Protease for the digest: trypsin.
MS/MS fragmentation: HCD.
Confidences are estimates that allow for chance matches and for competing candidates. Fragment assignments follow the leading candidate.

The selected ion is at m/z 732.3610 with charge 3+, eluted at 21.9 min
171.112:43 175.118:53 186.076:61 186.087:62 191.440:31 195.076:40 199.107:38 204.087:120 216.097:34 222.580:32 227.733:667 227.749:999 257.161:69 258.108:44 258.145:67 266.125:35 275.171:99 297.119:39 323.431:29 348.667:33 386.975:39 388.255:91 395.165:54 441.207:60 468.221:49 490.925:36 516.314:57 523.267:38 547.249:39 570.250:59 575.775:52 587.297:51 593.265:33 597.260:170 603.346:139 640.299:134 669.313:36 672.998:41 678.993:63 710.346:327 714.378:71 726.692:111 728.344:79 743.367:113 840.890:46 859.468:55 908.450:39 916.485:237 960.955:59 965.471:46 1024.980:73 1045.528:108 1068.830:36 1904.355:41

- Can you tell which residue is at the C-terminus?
  It is lysine (K).

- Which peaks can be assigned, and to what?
  171.11	int(PT-CO)
186.09	int(GQ)
199.11	int(PT)
216.10	int(QS)
257.16	y2-H2O
258.11	int(QE)
258.15	y2-NH3
266.13	int(HQ)
275.17	y2
388.26	y3
395.17	int(HQE)
441.21	int(PTGGQ)
468.22	b4
516.31	y4
523.27	y9^2
570.25	int(PTGGQE)
575.78	b11^2
587.30	y10^2
597.26	b5
603.35	y5
640.30	b12^2
710.35	b6
714.38	y6-NH3
726.69	parent-NH3^3
743.37	y14^2
859.47	y7
908.45	b8
916.49	y8
960.96	b18^2
965.47	b9
1024.98	b19^2
1045.53	y9

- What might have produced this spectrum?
  TTHQELPTGGQEGQQSQLQK
Posterior probability: 0.99

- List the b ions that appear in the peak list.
  b4, b5, b6, b8, b9, b11, b12, b18 and b19.

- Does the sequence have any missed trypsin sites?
  Missed sites: 0.

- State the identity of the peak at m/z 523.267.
  At m/z 523.267 the ion is y9^2, which denotes the last 9 residues (EGQQSQLQK), charge 2+.